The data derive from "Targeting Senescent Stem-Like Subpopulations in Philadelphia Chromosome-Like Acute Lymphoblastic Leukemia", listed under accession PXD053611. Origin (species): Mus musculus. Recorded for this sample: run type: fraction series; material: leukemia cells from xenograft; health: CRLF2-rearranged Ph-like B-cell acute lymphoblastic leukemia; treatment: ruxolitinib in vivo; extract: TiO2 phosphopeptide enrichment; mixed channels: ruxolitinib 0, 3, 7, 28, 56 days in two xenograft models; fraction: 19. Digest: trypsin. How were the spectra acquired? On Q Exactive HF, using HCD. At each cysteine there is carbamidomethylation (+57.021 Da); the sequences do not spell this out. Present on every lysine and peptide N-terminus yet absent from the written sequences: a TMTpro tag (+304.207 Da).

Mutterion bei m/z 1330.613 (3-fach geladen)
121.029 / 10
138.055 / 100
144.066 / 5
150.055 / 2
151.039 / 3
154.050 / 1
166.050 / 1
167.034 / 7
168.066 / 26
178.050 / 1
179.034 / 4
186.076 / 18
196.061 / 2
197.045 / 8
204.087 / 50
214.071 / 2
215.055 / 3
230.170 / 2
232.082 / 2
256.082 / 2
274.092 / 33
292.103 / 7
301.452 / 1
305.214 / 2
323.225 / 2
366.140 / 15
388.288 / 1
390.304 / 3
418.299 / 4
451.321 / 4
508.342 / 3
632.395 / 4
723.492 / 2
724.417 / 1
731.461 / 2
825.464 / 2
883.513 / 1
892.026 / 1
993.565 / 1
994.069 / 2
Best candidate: IVDVN(HexNAc4Hex5NeuAc2)LTSEGK with an M+2 precursor (prob. 0.90)
PTMs: an N-glycan of composition HexNAc4Hex5NeuAc2 on N5 | Molecular formula: C150[13C]14H273N21[15N]4O86 | Intensity explained: 83% | Bonds covered: 7 of 10 | Source protein: Transmembrane 9 superfamily member 3 (Tm9sf3, Q9ET30) | Residues the ladder does not order: V2-D3, N5-L6, S8-E9
Matched peaks:
- oxonium HexNAc fragment, 138.055
- oxonium HexNAc fragment, 144.066
- oxonium HexNAc-2H2O, 168.066
- oxonium HexNAc-H2O, 186.076
- oxonium HexNAc, 204.087
- oxonium NeuAc-H2O, 274.092
- oxonium NeuAc, 292.103
- tag ion, 305.214
- oxonium HexHexNAc, 366.140
- a1, 390.304
- b1, 418.299
- y1, 451.321
- y2, 508.342
- b3, 632.395
- y4, 724.417
- b4, 731.461
- y5, 825.464
- Y0(2+), 892.026
- Y1(2+), 993.565
- Y1(2+) M+1, 994.069